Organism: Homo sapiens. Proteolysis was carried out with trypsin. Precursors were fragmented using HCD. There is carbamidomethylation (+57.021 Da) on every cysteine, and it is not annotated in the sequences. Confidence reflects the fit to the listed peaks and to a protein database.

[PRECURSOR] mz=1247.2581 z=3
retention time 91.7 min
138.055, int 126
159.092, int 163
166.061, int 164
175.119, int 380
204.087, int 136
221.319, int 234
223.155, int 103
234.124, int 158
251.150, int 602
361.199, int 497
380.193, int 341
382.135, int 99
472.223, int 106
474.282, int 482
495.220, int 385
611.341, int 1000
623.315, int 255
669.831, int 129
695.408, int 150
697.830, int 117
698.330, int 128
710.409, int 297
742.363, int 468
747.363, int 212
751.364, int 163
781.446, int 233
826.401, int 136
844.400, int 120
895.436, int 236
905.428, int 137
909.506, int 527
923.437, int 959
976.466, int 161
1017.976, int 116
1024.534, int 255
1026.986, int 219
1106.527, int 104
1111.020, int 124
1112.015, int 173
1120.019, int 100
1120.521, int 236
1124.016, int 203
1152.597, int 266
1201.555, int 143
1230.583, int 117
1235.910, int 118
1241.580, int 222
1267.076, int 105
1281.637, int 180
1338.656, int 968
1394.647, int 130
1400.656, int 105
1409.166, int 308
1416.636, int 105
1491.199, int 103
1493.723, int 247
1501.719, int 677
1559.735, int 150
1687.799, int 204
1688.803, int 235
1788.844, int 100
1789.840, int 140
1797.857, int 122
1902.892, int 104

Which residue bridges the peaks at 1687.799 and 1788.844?
The gap equals 101.045 and corresponds to threonine (T), which has a residue mass of 101.048.

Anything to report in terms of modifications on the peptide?
No modifications to list.

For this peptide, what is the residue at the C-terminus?
Arginine, R.

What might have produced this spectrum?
{"IHEDKHYPCTLVGTWNTWYGEQDQAVHLWR": "secure, 99%"}

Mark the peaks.
611.341 (y4) | 1338.656 (y11) | 923.437 (b7) | 1501.719 (y12) | 251.150 (b2) | 909.506 (y7) | 361.199 (y2) | 474.282 (y3) | 742.363 (b6-H2O) | 495.220 (b4) | 175.119 (y1) | 380.193 (b3) | 1409.166 (y23++) | 710.409 (y5) | 1152.597 (y9) | 623.315 (b5) | 1024.534 (y8) | 1493.723 (b12) | 1120.521 (b18++ isotope) | 1688.803 (y13 isotope) | 781.446 (y6) | 1241.580 (precursor-NH3+++) | 1026.986 (b17++) | 747.363 (b12++) | 1687.799 (y13) | 1124.016 (y18++) | 1281.637 (y10) | 751.364 (y12++) | 159.092 (immonium W) | 976.466 (b16++) | 1201.555 (b19++) | 1789.840 (y14 isotope) | 905.428 (b7-H2O) | 826.401 (b14++) | 1394.647 (b11) | 669.831 (y11++) | 698.330 (b11++ isotope) | 1111.020 (b18-H2O++) | 844.400 (y13++) | 697.830 (b11++) | 1017.976 (b17-H2O++) | 472.223 (internal PCTL) | 1400.656 (y23-NH3++) | 1902.892 (y15) | 223.155 (a2) | 1788.844 (y14) | 1120.019 (b18++) | 382.135 (internal HED)

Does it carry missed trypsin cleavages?
Yes, 1: after K5.